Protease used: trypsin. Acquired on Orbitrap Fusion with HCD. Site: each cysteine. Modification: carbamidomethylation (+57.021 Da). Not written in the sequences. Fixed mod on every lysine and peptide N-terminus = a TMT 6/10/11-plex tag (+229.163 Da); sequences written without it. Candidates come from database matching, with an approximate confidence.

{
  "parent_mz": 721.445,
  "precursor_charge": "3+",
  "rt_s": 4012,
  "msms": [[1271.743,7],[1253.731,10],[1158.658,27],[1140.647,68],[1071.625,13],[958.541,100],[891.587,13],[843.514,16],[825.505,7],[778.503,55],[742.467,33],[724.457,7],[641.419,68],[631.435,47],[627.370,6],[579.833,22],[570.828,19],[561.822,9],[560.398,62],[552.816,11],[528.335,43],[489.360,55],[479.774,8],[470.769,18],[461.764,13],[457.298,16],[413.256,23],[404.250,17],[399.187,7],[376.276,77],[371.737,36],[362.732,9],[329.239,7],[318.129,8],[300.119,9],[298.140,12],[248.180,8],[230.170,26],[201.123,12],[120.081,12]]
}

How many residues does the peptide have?
Number of residues: 16.

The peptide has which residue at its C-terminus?
Lysine, K.

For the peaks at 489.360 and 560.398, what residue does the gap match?
The observed gap, 71.038, agrees with the residue mass of alanine (A), 71.037.

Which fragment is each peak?
376.276 y1; 489.360 y2; 560.398 y3; 631.435 y4; 778.503 y5; 891.587 y6; 329.239 b1; 457.298 b2; 528.335 b3; 641.419 b4; 742.467 b5; 843.514 b6; 958.541 b7; 1071.625 b8; 1158.658 b9; 1271.743 b10; 724.457 b5-H2O; 825.505 b6-H2O; 1140.647 b9-H2O; 1253.731 b10-H2O; 201.123 int IS; 300.119 int TTD-H2O; 318.129 int TTD; 120.081 F immonium; 230.170 whole tag

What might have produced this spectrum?
VQALTTDISLIFAALK, firm

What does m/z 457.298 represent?
The peak at m/z 457.298 comes from b2, that is, the first 2 residues (VQ), charge 1+.

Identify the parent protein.
La ribonucleoprotein 1, translational regulator (Larp1, A0A8I6GJC3), residues 554 to 569 (shared; other genes: 1).